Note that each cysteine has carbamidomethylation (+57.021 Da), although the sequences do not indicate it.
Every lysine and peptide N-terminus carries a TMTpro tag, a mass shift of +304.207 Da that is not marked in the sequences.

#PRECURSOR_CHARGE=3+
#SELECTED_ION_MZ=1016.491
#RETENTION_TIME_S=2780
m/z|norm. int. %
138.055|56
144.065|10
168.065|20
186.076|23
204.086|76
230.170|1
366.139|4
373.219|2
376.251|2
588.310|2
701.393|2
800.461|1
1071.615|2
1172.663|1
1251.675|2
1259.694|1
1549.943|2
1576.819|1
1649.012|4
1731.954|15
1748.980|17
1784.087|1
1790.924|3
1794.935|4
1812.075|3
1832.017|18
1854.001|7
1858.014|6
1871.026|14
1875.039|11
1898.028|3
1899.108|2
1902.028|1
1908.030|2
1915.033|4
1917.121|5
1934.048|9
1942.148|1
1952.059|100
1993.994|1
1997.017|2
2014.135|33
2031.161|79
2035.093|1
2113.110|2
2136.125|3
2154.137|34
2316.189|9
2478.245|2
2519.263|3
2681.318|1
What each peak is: y3 at 373.219 | y5 at 588.310 | y6 at 701.393 | y7 at 800.461 | y10 at 1071.615 | y11 at 1172.663 | y12 at 1259.694 | b1 at 376.251 | oxonium HexNAc fragment at 138.055 | oxonium HexNAc fragment at 144.065 | oxonium HexNAc-2H2O at 168.065 | oxonium HexNAc-H2O at 186.076 | oxonium HexNAc at 204.086 | oxonium HexHexNAc at 366.139 | Y0 at 1748.980 | Y1 at 1952.059
Proposed peptide: AN[Glycan:HexNAc4Hex3]STGTLVITNPTR
Confidence in the match: 0.90
Monoisotopic mass: 3046.4513 Da | Intensity explained: 53% | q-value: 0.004 | Protein match: Contactin-1 (Cntn1, Q63198) | Residues: 493-506 | Organism: Rattus norvegicus | Observed mass: 3046.451 Da | Order taken from the database: G5-L7, T10-N11, P12-R14

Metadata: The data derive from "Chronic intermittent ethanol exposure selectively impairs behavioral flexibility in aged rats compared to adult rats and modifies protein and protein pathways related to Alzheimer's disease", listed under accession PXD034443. Sample: Rattus norvegicus. Sample details: material: hippocampus; time: aged (70 weeks old at start); tmt mix: ethanol gavage and water gavage rats; fraction: 23. Cleaved with trypsin. The instrument in this experiment was Q Exactive HF.